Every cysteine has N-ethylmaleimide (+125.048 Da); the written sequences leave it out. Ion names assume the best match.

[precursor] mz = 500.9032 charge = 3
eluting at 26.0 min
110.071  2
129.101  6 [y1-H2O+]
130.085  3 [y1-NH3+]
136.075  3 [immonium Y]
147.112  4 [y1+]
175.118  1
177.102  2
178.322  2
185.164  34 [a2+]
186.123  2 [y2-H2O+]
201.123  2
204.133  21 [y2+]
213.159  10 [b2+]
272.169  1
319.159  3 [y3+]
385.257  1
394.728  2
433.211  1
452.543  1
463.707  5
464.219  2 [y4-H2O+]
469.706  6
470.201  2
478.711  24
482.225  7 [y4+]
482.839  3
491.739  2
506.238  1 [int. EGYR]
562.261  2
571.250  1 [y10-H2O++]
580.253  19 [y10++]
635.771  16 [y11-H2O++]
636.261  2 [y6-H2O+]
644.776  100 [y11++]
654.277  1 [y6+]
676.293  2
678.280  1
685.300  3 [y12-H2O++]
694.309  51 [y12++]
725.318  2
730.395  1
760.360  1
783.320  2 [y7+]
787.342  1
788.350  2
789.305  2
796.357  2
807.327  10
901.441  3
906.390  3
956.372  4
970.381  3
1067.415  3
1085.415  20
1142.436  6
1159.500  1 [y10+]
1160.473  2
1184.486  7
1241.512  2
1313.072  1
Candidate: IVEGYREGDYDGK (99%)
Mods: none
Elemental formula: C65H97N17O24
Theoretical neutral mass: 1499.6892 Da
Precursor mass error: -1.0 ppm
Matched intensity: 68%
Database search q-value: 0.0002
Neutral mass: 1499.688 Da

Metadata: Organisms in this study: Yarrowia lipolytica and Rhodotorula toruloides. Conditions of this sample: strain: IFO0880; material: cells; method: label-free data-dependent acquisition, Orbitrap Fusion Lumos. Proteolysis: trypsin. The spectra were recorded with HCD fragmentation.